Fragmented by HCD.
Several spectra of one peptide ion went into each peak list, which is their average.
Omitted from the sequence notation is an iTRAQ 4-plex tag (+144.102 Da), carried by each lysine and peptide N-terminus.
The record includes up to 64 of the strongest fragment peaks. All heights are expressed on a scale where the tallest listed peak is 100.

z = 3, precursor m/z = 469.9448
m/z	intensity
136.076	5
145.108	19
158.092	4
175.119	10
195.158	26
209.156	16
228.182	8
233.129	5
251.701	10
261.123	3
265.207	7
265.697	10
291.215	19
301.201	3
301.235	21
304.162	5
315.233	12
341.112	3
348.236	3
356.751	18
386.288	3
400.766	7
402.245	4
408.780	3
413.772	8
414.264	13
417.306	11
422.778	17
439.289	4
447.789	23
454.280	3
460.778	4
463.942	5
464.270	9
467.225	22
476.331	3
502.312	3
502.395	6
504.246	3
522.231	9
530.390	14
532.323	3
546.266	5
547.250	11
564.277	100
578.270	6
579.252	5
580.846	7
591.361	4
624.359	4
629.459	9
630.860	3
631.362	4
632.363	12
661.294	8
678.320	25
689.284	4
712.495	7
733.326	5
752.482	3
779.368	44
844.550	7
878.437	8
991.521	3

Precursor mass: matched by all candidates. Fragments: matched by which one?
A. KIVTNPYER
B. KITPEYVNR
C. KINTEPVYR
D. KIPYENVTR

A, that is, KIVTNPYER. Matched b and y ions by option: 16 for A, 7 for B, 7 for C and 7 for D.

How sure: very strong, 99%
Ions assigned: y4 564.277; y6 779.368; y5 678.320; y3 467.225; cleaved tag 145.108; b4-H2O++ 356.751; b5++ 422.778; b1++ 209.156; b2 530.390; b5-NH3++ 414.264; b3++ 315.233; y4-NH3 547.250; b1 417.306; y1 175.119; b2++ 265.697; parent-NH3+++ 464.270; b3 629.459; y5-NH3 661.294; b5-H2O++ 413.772; y7 878.437; b5 844.550; b4-H2O 712.495; a2 502.395; y2 304.162; parent-H2O+++ 463.942; y4-H2O 546.266; Y immonium 136.076; int PY-CO 233.129; y1-NH3 158.092; y8 991.521; int PY 261.123